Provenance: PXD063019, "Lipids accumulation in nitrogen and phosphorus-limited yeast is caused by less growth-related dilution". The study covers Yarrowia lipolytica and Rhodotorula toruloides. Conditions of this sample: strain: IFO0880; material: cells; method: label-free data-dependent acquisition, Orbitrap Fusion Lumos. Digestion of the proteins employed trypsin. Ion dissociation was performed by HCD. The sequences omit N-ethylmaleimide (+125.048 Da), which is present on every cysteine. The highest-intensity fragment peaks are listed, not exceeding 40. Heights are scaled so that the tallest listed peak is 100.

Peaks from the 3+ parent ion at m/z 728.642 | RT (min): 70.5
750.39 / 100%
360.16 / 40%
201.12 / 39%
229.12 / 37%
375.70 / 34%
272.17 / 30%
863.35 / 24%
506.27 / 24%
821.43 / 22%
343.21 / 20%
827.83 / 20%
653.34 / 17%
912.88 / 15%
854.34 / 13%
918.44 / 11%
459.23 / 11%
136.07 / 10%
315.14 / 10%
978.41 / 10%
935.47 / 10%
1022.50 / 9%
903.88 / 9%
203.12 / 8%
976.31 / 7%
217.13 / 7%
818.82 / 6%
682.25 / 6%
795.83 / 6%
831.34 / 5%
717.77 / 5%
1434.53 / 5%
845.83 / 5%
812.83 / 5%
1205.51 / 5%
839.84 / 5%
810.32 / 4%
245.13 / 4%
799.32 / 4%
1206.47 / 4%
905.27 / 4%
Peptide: DLMVAGGM[Oxidation]ESMSNAPFYAPR and an aluminium ion in place of three protons (+23.958 Da), position not fixed by the fragments (leaning); else DLMVAGGMESM[Oxidation]SNAPFYAPR + an aluminium ion in place of three protons (+23.958 Da) (site open) (doubtful)
These differ only in where the modification sits.
Precursor neutral mass: 2182.904 Da
Fragment matches (top candidate): immonium Y at 136.07 | a2 at 201.12 | b2 at 229.12 | y4-NH3++ at 245.13 | y2 at 272.17 | y3 at 343.21 | b3 at 360.16 | y6++ at 375.70 | b4 at 459.23 | y4 at 506.27 | y5 at 653.34 | y6 at 750.39 | y14++ at 799.32 | y15-H2O++ at 818.82 | y7 at 821.43 | y15++ at 827.83 | y16-H2O++ at 854.34 | y16++ at 863.35 | y17-H2O++ at 903.88 | y17++ at 912.88 | y8-NH3 at 918.44 | y8 at 935.47 | y18++ at 978.41 | y9 at 1022.50 | b14 at 1434.53